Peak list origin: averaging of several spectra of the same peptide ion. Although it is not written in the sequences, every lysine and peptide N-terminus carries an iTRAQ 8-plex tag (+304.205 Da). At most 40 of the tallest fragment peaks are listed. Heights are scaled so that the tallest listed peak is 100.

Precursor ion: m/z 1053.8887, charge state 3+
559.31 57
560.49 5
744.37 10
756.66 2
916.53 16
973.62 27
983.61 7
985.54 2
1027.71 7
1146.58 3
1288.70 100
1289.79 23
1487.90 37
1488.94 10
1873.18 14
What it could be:
#1 LGDPSVATVEDVSPTVFPAGPLFPTEGR (low, 60%)
Peaks accounted for: 559.31: y5+, 560.49: y5+ iso1, 916.53: y8+, 973.62: y9+, 1288.70: y12+, 1289.79: y12+ iso1, 1487.90: b12+

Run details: This one is from Arabidopsis thaliana. MS/MS fragmentation: CID. Fragment masses are of low resolution, good to about 0.5 m/z.